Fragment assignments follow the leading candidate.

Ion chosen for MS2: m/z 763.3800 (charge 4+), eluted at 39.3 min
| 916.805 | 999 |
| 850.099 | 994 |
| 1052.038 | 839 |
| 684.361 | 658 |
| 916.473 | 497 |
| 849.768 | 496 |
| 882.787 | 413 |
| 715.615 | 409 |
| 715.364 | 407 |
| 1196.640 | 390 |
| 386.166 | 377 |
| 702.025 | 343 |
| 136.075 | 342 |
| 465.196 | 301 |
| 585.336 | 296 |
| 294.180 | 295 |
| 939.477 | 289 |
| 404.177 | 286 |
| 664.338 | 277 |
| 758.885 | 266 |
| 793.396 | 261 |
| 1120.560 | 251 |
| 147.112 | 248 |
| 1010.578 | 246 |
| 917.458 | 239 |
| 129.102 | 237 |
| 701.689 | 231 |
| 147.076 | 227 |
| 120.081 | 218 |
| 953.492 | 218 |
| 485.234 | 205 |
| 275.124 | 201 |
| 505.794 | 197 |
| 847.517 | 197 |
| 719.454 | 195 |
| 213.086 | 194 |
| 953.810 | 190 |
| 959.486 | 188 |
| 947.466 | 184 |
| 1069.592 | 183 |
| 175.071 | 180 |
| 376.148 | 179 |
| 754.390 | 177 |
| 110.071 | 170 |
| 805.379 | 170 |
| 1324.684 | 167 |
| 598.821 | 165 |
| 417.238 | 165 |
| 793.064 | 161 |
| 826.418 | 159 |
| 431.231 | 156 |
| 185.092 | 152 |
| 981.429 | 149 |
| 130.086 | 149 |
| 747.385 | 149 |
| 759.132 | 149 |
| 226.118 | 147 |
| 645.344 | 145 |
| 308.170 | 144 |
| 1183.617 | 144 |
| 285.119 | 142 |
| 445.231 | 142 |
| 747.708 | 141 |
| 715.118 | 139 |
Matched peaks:
916.805 y24+++ M+1
850.099 y22+++ M+1
1052.038 y18++
916.473 y24+++
849.768 y22+++
882.787 y23+++
1196.640 y10
386.166 b4-H2O
702.025 y18+++ M+1
136.075 imm(Y)
294.180 y2
939.477 y16++
404.177 b4
758.885 parent-NH3++++
793.396 y20+++ M+1
1120.560 y19++
147.112 y1
1010.578 y8
129.102 y1-H2O
701.689 y18+++
147.076 a2
120.081 imm(F)
485.234 b5-H2O
275.124 int. HH
505.794 y8++
847.517 y7
719.454 y6
947.466 b9
175.071 b2
110.071 imm(H)
805.379 b15-NH3++
1324.684 y11
598.821 y10++
793.064 y20+++
130.086 y1-NH3
747.385 y19+++
759.132 parent-NH3++++ M+1
226.118 int. PQ
308.170 int. AVH
285.119 b3-H2O
445.231 int. AVHH
Peptide matches:
#1 SSQTVAVHHPQYGFSVQGEYQGRVLFK at M+1	80%
#2 SSQTVAVHHPQ(deam)YGFSVQGEYQGRVLFK	5%
Protein: Nectin-3 (NECTIN3, Q9NQS3)
Residues: 98-124
Taxon: Homo sapiens
Precursor neutral mass: 3049.491 Da (M+1 peak)

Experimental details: Sample species: Homo sapiens. Protein cleavage by trypsin. Spectra were acquired by HCD fragmentation.